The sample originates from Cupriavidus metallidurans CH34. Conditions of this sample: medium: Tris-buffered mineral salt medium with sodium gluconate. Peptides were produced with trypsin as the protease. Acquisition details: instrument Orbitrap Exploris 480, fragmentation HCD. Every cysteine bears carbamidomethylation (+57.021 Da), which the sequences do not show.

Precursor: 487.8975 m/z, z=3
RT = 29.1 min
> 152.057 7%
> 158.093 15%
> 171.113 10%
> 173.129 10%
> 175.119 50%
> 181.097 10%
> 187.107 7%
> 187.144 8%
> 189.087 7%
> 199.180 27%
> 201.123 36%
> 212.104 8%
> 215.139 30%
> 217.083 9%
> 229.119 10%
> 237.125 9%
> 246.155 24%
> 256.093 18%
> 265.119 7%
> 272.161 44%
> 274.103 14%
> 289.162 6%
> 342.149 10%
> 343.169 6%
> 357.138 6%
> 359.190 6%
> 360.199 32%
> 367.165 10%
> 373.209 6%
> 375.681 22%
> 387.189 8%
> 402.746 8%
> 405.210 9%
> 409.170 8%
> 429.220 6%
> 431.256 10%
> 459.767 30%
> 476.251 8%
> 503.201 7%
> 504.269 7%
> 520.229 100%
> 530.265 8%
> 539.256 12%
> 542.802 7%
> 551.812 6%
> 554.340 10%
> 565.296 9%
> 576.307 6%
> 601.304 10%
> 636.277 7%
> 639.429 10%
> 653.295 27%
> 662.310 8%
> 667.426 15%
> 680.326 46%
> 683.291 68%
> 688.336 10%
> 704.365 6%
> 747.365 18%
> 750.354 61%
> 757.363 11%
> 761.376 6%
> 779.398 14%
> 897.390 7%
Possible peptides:
1) KTYTADVYCNAR - 0.99
Modified residues: only the fixed ones
Error: -0.8 ppm
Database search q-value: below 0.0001
Protein match: Threonine synthase (thrC, Q1LLY2)
Position in protein: 77-88
Precursor neutral mass: 1460.671 Da
Order taken from the database: K1-A5
Annotated peaks:
y1-NH3+: 158.093
y1+: 175.119
y2+: 246.155
y5++: 342.149
y3-NH3+: 343.169
y3+: 360.199
int. TADV: 387.189
b4-H2O+: 476.251
y4-NH3+: 503.201
y4+: 520.229
b5+: 565.296
b6-H2O+: 662.310
b6+: 680.326
y5+: 683.291
b7-H2O+: 761.376
b7+: 779.398
y7+: 897.390